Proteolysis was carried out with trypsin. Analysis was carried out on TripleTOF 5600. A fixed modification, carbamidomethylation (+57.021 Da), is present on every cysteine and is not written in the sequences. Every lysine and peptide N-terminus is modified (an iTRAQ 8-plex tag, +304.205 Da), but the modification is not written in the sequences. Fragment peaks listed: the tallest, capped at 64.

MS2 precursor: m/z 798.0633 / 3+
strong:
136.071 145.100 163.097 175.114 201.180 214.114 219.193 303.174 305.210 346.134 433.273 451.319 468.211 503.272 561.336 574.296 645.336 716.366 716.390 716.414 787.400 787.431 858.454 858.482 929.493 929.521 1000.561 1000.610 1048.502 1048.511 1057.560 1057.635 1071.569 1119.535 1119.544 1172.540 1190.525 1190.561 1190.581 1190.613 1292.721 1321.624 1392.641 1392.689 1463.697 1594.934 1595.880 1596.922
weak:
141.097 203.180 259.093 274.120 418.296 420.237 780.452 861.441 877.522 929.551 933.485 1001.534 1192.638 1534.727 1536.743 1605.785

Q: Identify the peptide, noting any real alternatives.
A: QQQEDDAAMAAAAAAAAAEGAR (high, 99%)

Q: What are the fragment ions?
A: y3 = 303.174, b1 = 433.273, y5 = 503.272, b2 = 561.336, y6 = 574.296, y7 = 645.336, y8 = 716.366, y9 = 787.400, y10 = 858.454, y11 = 929.493, b5 = 933.485, b6 = 1048.502, y13 = 1071.569, b7 = 1119.535, b8-H2O = 1172.540, b8 = 1190.561, b9 = 1321.624, b10 = 1392.641, b11 = 1463.697, b12 = 1534.727, b13 = 1605.785

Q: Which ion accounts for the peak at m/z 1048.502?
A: Identity of m/z 1048.502: b6 - the first 6 residues (QQQEDD), charge 1+.

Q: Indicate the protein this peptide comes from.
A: non-specific serine/threonine protein kinase (Ahy_A05g022547, A0A445D189), residues 41 to 62.